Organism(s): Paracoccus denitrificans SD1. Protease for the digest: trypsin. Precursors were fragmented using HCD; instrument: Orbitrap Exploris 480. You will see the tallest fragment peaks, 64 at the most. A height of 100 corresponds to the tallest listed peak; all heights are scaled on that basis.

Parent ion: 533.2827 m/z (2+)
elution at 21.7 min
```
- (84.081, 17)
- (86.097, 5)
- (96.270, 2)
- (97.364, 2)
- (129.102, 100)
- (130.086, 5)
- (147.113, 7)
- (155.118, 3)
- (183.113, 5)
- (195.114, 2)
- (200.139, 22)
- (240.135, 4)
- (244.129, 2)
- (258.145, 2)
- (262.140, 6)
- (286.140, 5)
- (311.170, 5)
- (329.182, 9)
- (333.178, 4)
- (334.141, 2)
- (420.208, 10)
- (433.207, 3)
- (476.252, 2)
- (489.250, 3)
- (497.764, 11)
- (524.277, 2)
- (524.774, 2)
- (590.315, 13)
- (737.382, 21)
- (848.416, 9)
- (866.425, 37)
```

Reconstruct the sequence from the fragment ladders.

Given a precursor m/z of 533.2827 and a charge of 2+, the neutral mass equals 1064.551 Da.

In the y series, reading runs from the C-terminus and begins at water plus a proton (19.018):
y1 147.113: +128.095 = K
y2 262.140: +115.027 = D
y3 333.178: +71.038 = A
y4 420.208: +87.030 = S
y6 590.315: +170.107 = a gap that could be A + V, or G + L/I
y7 737.382: +147.067 = F
y8 866.425: +129.043 = E
Interval from the last y ion to the full peptide (MH+): 199.13 = a gap that could be A + K

b ions read from the N-terminal end; the starting point is a proton (1.007):
b2 200.139: +199.132 = a gap that could be A + K
b3 329.182: +129.043 = E
b4 476.252: +147.070 = F

So far the sequence reads (199.132 Da)EF(170.107 Da)SADK, with masses in place of the unread parts.

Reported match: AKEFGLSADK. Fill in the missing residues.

199.132 Da is AK, whose residues add up to 199.132.
170.107 Da is GL, whose residues add up to 170.106.
Peptide mass: 1064.550 Da (calculated).

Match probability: 99%
Labelled peaks:
mz,ion
84.081,immonium K-NH3
86.097,immonium L/I
129.102,y1-H2O
130.086,y1-NH3
147.113,y1
183.113,b2-NH3
200.139,b2
244.129,y2-H2O
258.145,y5-H2O^2+
262.140,y2
311.170,b3-H2O
329.182,b3
333.178,y3
334.141,int EFG
420.208,y4
476.252,b4
489.250,y9-NH3^2+
497.764,y9^2+
524.277,parent-H2O^2+
524.774,parent-NH3^2+
590.315,y6
737.382,y7
848.416,y8-H2O
866.425,y8